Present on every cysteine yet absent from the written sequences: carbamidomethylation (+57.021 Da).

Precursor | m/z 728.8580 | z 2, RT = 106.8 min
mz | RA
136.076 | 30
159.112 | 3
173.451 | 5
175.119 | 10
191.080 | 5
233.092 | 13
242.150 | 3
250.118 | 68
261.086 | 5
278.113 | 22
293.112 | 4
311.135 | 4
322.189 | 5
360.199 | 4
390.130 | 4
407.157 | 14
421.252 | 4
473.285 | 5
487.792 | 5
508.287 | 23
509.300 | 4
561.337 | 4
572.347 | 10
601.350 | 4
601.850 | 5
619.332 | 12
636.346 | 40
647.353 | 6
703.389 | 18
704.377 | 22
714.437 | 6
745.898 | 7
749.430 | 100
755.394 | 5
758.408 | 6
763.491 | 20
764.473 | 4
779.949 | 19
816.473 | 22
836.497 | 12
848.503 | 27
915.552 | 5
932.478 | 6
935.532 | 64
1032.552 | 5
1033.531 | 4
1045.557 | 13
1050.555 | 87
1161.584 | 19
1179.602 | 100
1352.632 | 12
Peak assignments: 175.119 y1 +R, 322.189 y2 +F, 421.252 y3 +V, 508.287 y4 +S, 636.346 y5 +Q, 749.430 y6 +I, 848.503 y7 +V, 935.532 y8 +S, 1050.555 y9 +D, 1179.602 y10 +E, 278.113 b2 +NY, 407.157 b3 +E, 1032.552 y9-H2O, 1033.531 y9-NH3, 1161.584 y10-H2O, 261.086 b2-NH3, 390.130 b3-NH3, 250.118 a2, 242.150 IQ internal, 293.112 YE internal, 136.076 Y immonium
Suggested sequence: NYEDSVIQSVFR - very strong
Elemental formula: C64H97N17O22 | Mass error: +1.4 ppm | Explained intensity: 71% | Cleavages seen: 10 of 11 | Protein: Paternally-expressed gene 3 protein (PEG3, Q9GZU2) | Protein positions: 890-901 | Species: Homo sapiens | Order not fixed by the main ion series: N1-Y2

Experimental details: Biological source: Homo sapiens. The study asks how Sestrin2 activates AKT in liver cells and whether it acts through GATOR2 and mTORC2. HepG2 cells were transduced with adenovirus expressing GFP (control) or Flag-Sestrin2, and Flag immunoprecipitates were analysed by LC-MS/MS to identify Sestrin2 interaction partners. The digest was prepared with trypsin. Instrument and fragmentation method: Orbitrap Fusion, HCD.